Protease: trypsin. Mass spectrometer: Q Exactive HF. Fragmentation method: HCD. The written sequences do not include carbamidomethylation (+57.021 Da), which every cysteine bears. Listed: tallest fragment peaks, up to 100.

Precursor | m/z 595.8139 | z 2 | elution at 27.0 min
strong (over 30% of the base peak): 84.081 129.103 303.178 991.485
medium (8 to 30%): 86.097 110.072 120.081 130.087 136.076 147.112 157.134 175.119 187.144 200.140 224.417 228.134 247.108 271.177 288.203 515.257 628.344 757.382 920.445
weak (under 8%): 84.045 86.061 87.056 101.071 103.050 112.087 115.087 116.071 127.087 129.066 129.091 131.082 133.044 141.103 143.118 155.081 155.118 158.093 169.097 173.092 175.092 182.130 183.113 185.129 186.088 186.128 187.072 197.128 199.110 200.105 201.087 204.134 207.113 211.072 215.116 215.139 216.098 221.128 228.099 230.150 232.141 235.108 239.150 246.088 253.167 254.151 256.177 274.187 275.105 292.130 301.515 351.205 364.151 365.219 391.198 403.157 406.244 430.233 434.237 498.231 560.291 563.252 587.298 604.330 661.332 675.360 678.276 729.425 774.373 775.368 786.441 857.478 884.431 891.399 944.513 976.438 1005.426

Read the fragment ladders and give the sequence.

At charge 2+, a precursor m/z of 595.8139 gives a neutral mass of 1189.613 Da.

y ions read from the C-terminal end; the starting point is water plus a proton (19.018):
y1 175.119: +156.101 = R
y2 232.141: +57.022 = G
y3 303.178: +71.037 = A
y5 515.257: +212.079 = a gap consistent with D + P
y6 628.344: +113.087 = L/I
y7 757.382: +129.038 = E
y8 920.445: +163.063 = Y
y9 991.485: +71.040 = A
Final y -> MH+: 199.14 = a gap consistent with A + K

The b-ion series, read from the N-terminus, with a start of 1.007 (one proton):
b2 200.140: +199.133 = a gap consistent with A + K
b3 271.177: +71.037 = A
b4 434.237: +163.060 = Y

Reading, N- to C-terminus: {199.133}AYEL{212.079}AGR (unresolved stretches are given as masses). I and L are not distinguished.

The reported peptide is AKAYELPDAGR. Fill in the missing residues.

AK accounts for the 199.133 gap (calc. 199.132).
PD accounts for the 212.079 gap (calc. 212.080).
The peptide's calculated mass is 1189.609 Da.

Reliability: 0.99
Peak assignments: E-H2O immonium = 84.045, K-NH3 immonium = 84.081, L/I immonium = 86.097, R-NH3 immonium = 112.087, Y immonium = 136.076, y1-NH3+ = 158.093, y1+ = 175.119, b2-H2O+ = 182.130, b2-NH3+ = 183.113, b2+ = 200.140, y2-NH3+ = 215.116, y2+ = 232.141, b3-H2O+ = 253.167, b3-NH3+ = 254.151, b3+ = 271.177, y3+ = 303.178, int AYE = 364.151, a4+ = 406.244, b4+ = 434.237, y5-NH3+ = 498.231, y5+ = 515.257, y10++ = 560.291, precursor-NH3++ = 587.298, y6+ = 628.344, y7+ = 757.382, y8+ = 920.445, y9+ = 991.485